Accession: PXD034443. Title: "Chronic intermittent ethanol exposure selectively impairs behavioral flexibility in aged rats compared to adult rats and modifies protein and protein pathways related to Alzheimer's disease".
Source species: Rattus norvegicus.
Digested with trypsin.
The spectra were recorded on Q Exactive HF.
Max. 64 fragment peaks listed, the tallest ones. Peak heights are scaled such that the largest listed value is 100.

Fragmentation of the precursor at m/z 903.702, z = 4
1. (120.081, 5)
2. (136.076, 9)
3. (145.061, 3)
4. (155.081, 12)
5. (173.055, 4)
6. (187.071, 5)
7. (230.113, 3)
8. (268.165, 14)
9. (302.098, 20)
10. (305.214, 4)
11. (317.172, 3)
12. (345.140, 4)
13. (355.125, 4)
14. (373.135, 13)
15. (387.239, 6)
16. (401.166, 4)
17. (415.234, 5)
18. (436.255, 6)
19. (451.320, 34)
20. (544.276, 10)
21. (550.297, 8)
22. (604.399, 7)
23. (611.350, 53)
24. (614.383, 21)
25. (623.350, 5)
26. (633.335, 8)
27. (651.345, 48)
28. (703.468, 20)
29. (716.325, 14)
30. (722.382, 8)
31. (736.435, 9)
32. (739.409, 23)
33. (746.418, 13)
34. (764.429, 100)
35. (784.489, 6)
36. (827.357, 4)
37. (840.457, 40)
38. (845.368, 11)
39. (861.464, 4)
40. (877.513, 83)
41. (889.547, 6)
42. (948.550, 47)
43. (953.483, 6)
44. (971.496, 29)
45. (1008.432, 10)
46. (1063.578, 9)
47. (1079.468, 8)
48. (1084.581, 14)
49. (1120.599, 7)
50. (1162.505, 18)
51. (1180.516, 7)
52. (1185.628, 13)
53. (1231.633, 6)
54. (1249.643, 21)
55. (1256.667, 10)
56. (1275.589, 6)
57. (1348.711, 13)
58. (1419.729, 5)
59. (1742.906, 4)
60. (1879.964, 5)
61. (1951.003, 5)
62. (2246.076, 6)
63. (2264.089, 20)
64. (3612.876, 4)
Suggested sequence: [+304.2071]-MNTLLAN[+0.9840]GEVPGLFEGDEYATLMTQC[+57.0215]K[+304.2071] 99%
Mods: a TMTpro tag on the N-terminus, deamidation on N7, carbamidomethylation on C26 and a TMTpro tag on K27
Elemental formula: C145[13C]14H253N33[15N]4O51S3
Explained intensity: 81%
Cleavages seen: 19 of 26
Observed mass: 3610.779 Da
Order taken from the database: P11-E18
Fragment assignments:
451.32: y1
611.35: y2
739.41: y3
840.46: y4
971.50: y5
1084.58: y6
1185.63: y7
1256.67: y8
1419.73: y9
2264.09: y17
436.26: b1
550.30: b2
651.35: b3
764.43: b4
877.51: b5
948.55: b6
1063.58: b7
1120.60: b8
1249.64: b9
1348.71: b10
722.38: y3-NH3
953.48: y5-H2O
2246.08: y17-H2O
633.34: b3-H2O
746.42: b4-H2O
1231.63: b9-H2O
623.35: a3
736.44: a4
145.06: int N[+0.9840]G-CO
155.08: int PG
173.06: int N[+0.9840]G
187.07: int AN[+0.9840]
230.11: int TQ
268.17: int PGL
302.10: int N[+0.9840]GE
373.14: int AN[+0.9840]GE
401.17: int N[+0.9840]GEV
415.23: int PGLF
544.28: int PGLFE
120.08: immonium F
136.08: immonium Y
305.21: whole tag